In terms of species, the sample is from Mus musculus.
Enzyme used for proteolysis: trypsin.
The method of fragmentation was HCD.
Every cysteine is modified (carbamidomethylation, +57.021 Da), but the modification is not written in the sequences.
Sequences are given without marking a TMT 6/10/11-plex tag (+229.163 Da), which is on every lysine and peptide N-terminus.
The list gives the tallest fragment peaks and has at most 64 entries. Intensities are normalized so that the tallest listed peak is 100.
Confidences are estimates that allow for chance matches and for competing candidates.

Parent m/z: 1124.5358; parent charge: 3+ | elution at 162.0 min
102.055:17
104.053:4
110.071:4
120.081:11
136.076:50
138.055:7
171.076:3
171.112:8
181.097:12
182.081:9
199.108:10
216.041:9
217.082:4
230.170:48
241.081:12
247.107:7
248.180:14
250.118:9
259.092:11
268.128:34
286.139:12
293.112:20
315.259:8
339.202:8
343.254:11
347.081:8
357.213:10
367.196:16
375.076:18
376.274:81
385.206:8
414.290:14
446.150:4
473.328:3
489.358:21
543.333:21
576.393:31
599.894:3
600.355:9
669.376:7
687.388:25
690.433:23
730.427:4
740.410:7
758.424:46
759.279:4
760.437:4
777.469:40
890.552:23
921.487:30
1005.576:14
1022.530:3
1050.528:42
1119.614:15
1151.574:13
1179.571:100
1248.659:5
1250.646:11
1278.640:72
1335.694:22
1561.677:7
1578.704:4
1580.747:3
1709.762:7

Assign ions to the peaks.
376.27: y1
489.36: y2
576.39: y3
690.43: y4
777.47: y5
890.55: y6
1005.58: y7
1119.61: y8
1248.66: y9
1335.69: y10
1709.76: y12
343.25: b1
414.29: b2
543.33: b3
600.36: b4
687.39: b5
758.42: b6
921.49: b7
1050.53: b8
1179.57: b9
1278.64: b10
760.44: y5-NH3
669.38: b5-H2O
740.41: b6-H2O
315.26: a1
730.43: a6
1022.53: a8
1151.57: a9
1250.65: a10
171.11: PT-CO internal
181.10: PT-H2O internal
199.11: PT internal
217.08: SE internal
241.08: EE-H2O internal
259.09: EE internal
268.13: PTS-H2O internal
286.14: PTS internal
293.11: YE internal
347.08: MY[+79.9663]-CO internal
375.08: MY[+79.9663] internal
385.21: VPTS internal
446.15: SEND internal
759.28: PTSVMY[+79.9663] internal
102.06: immonium E
104.05: immonium M
136.08: immonium Y
216.04: immonium Y(ph)
230.17: cleaved tag

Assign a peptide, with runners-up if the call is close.
LAEGSAYEEVPTSVMY[+79.9663]SENDISNSIK (high)